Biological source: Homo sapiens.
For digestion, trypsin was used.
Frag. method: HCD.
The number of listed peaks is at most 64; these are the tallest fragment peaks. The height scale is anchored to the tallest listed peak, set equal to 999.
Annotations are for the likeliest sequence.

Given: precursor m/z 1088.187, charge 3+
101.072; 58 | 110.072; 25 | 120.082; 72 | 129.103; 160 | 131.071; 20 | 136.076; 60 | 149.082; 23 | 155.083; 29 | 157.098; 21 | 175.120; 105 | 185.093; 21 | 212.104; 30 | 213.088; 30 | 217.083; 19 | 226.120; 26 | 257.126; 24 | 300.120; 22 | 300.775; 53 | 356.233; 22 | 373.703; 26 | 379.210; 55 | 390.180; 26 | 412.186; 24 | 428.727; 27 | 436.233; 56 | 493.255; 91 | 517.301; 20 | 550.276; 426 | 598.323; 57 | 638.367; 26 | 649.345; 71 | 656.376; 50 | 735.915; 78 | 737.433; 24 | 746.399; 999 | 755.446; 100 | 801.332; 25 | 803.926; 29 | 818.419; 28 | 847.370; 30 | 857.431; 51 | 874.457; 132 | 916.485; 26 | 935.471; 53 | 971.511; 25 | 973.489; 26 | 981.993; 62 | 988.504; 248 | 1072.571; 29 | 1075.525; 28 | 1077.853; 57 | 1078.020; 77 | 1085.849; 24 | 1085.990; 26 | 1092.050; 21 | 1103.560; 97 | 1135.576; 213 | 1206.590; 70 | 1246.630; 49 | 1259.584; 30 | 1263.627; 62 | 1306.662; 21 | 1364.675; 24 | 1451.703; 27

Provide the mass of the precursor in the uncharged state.
3261.539 Da; that is (m/z − 1.00728) times 3.

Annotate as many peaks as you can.
175.120 (y_1), 379.210 (y_3), 436.233 (y_4), 493.255 (y_5), 550.276 (y_6), 649.345 (y_7), 746.399 (y_8), 373.703 (y_8^2), 874.457 (y_9), 988.504 (y_10), 1135.576 (y_11), 1263.627 (y_12), 1364.675 (y_13), 1451.703 (y_14), 356.233 (b_3), 656.376 (b_6), 755.446 (b_7), 971.511 (b_9), 1072.571 (b_10), 1306.662 (b_12), 857.431 (y_9-NH3), 638.367 (b_6-H2O), 737.433 (b_7-H2O), 129.103 (int. VG-CO), 157.098 (int. VG), 217.083 (int. SE), 226.120 (int. QP), 257.126 (int. QQ), 390.180 (int. QFN), 101.072 (immonium Q), 120.082 (immonium F)

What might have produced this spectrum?
VKQQTAVSETFSESSSDSTQFNQPVGGGGFR (confidence 98%)

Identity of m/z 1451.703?
m/z 1451.703 is due to y_14, that is, the last 14 residues (STQFNQPVGGGGFR), charge 1+.

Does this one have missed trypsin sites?
The sequence shows 1: after K2.